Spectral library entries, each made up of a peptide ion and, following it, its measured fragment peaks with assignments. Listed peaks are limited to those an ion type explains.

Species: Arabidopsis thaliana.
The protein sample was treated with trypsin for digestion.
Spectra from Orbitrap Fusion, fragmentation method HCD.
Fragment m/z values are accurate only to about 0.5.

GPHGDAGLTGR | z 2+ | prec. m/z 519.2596
(232.15, 5) = y2; (264.10, 4) = a3; (274.07, 43) = b3-H2O; (292.21, 26) = b3; (321.03, 4) = a4; (349.07, 8) = b4; (442.25, 89) = y9^2; (464.09, 6) = b5;
(503.18, 17) = y5; (574.19, 33) = y6; (575.20, 10) = y6 13C; (689.46, 14) = y7; (729.28, 3) = y8-NH3; (746.36, 100) = y8; (883.55, 41) = y9; (884.56, 23) = y9 13C
P(correct): 99%

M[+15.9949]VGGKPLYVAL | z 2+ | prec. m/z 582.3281
(203.08, 54) = y2; (219.09, 100) = a2; (247.05, 28) = b2; (304.01, 12) = b3; (431.67, 31) = b8^2; (675.40, 13) = y6; (786.41, 27) = y7-NH3; (787.34, 12) = y7-NH3 13C;
(862.42, 50) = b8; (917.50, 26) = y9; (918.54, 19) = y9 13C; (961.59, 22) = b9; (1032.47, 10) = b10
P(correct): 99%